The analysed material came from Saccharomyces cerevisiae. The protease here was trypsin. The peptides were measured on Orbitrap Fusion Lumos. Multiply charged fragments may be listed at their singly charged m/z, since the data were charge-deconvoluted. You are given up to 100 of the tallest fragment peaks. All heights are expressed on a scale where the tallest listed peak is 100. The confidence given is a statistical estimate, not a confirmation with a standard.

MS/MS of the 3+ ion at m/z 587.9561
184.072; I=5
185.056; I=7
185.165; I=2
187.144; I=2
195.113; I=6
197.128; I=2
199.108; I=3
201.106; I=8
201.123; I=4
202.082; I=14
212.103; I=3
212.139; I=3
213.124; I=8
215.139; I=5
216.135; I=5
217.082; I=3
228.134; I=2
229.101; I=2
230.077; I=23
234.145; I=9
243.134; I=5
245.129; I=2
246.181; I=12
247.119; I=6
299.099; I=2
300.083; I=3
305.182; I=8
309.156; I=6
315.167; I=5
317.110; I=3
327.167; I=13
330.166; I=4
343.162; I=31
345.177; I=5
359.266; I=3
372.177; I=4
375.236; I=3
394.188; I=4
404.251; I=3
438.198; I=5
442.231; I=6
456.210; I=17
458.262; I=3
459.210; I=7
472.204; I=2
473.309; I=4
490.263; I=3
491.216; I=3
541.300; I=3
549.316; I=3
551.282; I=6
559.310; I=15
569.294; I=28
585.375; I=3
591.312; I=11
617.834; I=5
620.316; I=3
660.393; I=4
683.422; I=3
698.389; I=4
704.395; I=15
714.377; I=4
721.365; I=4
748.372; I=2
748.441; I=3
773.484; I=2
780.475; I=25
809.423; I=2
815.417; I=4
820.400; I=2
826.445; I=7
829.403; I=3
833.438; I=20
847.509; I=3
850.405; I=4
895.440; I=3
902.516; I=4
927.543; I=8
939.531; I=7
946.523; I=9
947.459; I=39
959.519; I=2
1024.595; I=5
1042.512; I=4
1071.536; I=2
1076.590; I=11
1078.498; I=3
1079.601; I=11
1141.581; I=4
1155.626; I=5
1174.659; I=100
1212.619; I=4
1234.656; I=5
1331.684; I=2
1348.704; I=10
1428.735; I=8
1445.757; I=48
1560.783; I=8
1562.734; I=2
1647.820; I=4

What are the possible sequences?
NSDPNGTHLQFFVASK
Match probability: 99%

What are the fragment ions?
184.072 = b2-H2O, 185.056 = b2-NH3, 202.082 = b2, 216.135 = y2-H2O, 234.145 = y2, 299.099 = b3-H2O, 300.083 = b3-NH3, 305.182 = y3, 317.110 = b3, 404.251 = y4, 617.834 = y11++, 620.316 = PNGTHL internal, 698.389 = y6, 714.377 = y13-H2O++, 809.423 = y7-NH3, 826.445 = y7, 939.531 = y8, 1076.590 = y9, 1234.656 = y11, 1331.684 = y12-NH3, 1348.704 = y12, 1428.735 = y13-NH3, 1445.757 = y13, 1560.783 = y14, 1647.820 = y15

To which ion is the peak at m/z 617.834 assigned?
m/z 617.834 corresponds to y11++, i.e. the last 11 residues (GTHLQFFVASK), charge 2+.

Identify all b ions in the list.
b2 and b3.